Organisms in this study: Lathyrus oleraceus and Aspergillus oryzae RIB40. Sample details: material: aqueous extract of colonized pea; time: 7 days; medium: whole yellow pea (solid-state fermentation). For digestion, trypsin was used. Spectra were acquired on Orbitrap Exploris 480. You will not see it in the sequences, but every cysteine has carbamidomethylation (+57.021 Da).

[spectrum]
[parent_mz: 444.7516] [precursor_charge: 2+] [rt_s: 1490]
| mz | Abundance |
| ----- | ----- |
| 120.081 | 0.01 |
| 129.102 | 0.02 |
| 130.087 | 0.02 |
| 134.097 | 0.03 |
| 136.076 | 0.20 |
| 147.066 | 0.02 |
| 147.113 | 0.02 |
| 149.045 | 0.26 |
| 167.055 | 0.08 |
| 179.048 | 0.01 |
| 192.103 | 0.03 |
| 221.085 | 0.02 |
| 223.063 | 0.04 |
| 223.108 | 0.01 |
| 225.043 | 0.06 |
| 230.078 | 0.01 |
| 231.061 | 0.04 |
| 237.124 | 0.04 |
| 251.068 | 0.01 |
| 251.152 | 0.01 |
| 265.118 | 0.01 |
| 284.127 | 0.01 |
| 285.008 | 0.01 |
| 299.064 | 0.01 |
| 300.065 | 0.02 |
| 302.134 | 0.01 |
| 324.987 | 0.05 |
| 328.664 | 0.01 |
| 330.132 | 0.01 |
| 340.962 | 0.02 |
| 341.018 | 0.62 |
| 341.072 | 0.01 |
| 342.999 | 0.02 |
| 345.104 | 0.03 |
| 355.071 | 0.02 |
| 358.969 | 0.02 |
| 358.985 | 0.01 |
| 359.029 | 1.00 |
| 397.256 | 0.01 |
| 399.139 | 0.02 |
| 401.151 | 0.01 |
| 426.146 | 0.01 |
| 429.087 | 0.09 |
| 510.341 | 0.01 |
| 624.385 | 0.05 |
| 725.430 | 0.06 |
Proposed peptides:
* YTNLHLK 0.90
PTMs: none
Formula: C41H65N11O11
Intensity explained: 14%
Organism: Aspergillus oryzae
Measured neutral mass: 887.489 Da
Identified fragments: [(147.113, "y(1)"), (397.256, "y(3)"), (510.341, "y(4)"), (624.385, "y(5)"), (725.430, "y(6)"), (265.118, "b(2)"), (129.102, "y(1)-18"), (130.087, "y(1)-17"), (237.124, "a(2)"), (136.076, "Y immonium")]